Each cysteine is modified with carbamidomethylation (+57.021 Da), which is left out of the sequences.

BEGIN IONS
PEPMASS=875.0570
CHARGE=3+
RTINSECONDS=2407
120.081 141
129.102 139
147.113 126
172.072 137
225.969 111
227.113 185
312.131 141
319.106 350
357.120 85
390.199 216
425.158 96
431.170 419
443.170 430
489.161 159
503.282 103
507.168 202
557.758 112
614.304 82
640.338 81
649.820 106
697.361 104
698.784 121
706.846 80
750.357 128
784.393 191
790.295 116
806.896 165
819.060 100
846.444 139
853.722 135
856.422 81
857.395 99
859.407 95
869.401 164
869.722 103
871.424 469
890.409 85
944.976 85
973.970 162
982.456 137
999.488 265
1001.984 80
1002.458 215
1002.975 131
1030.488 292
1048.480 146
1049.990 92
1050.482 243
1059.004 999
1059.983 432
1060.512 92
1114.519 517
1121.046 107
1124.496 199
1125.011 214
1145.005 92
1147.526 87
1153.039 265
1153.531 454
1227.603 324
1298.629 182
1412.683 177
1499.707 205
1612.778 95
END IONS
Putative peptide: GGGM(ox)GMGGGGFELSNALDQSSGHLNEK (probable, 90%); or GGGMGM(ox)GGGGFELSNALDQSSGHLNEK (outside chance, 10%)
Modifications: oxidation on M4 | Molecular formula: C106H167N33O41S2 | Calculated mass: 2622.1439 Da | Intensity explained: 67% | Bond coverage: 19 of 26 | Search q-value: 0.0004 | Precursor neutral mass: 2622.149 Da | Specificity: one end was not made by the enzyme | Stretches of unproven order: G5-M6, G9-E12, N25-E26
Ion assignments for the first candidate: 1059.004 = y21^2; 1114.519 = y10; 871.424 = y8; 1153.531 = y23^2 M+1; 443.170 = b6-CH4SO; 319.106 = b4; 1227.603 = y11; 1030.488 = y20^2; 999.488 = y9; 1153.039 = y23^2; 1050.482 = y21-NH3^2; 390.199 = y3; 1499.707 = y14; 507.168 = b6; 784.393 = y7; 1298.629 = y12; 1412.683 = y13; 806.896 = y15^2; 489.161 = b6-H2O; 312.131 = b5-CH4SO; 120.081 = Imm-F; 129.102 = y1-H2O; 982.456 = y9-NH3; 172.072 = b3; 853.722 = precursor-CH4SO^3; 750.357 = y14^2; 147.113 = y1; 557.758 = y10^2; 649.820 = y12^2; 697.361 = y6; 503.282 = y4; 1612.778 = y15; 1049.990 = y21-H2O^2; 614.304 = y11^2; 640.338 = y5; 706.846 = y13^2; 1001.984 = y19^2

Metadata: Species sampled: Scophthalmus maximus. Sample conditions: material: liver lipid droplets; time: 48 hours post-injection; treatment: PBS injection (control). The enzyme used for digestion was trypsin. These are HCD spectra acquired on Q Exactive HF.